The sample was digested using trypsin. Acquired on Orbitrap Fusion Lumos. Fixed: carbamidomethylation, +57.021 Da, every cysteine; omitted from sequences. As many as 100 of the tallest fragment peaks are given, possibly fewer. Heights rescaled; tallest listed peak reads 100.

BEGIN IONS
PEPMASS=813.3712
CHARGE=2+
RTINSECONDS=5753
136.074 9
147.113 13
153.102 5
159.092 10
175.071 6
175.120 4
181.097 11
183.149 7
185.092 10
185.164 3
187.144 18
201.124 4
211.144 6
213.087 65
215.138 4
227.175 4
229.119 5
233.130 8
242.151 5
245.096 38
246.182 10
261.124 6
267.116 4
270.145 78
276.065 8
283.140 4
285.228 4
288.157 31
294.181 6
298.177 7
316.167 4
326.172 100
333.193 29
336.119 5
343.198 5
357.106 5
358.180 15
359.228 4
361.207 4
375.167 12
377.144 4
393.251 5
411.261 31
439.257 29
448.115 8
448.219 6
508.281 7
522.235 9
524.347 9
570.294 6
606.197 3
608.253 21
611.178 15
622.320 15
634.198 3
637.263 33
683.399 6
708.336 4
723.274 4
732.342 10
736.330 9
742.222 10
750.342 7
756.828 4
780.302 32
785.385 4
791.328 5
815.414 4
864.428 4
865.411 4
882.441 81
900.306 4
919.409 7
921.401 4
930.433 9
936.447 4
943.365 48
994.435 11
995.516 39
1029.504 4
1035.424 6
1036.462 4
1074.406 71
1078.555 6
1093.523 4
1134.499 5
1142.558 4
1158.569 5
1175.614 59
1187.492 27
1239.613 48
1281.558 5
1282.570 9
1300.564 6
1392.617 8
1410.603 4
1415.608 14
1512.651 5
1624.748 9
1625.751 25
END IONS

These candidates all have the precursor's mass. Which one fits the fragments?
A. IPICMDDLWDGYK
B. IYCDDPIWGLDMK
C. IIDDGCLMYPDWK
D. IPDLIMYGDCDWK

IPDLIMYGDCDWK (D). Matching the b and y ions to the spectrum gives 5 for A, 3 for B, 7 for C and 16 for D.

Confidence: almost certain
Identified fragments: imm. Y (136.074) | y1 (147.113) | imm. W (159.092) | a2 (183.149) | b2 (211.144) | a3 (298.177) | y2-NH3 (316.167) | b3 (326.172) | y2 (333.193) | int(YGD) (336.119) | a4 (411.261) | b4 (439.257) | int(GDCD) (448.115) | y3 (448.219) | int(PDLIM) (570.294) | y4 (608.253) | y5 (723.274) | y12^2+ (756.828) | y6 (780.302) | y7 (943.365) | y8 (1074.406) | y9 (1187.492) | y10-H2O (1282.570) | y10 (1300.564) | y11 (1415.608) | y12 (1512.651)
Probably co-isolated: SSLVPM(+15.99)LPYNFDVK, charge 2, m/z 813.42; its peaks: b2 (175.071) | y2 (246.182) | b3 (288.157) | y3 (361.207) | y4 (508.281) | y5 (622.320) | y6 (785.385) | y7 (882.441) | y8 (995.516) | y9 (1142.558) | y10 (1239.613)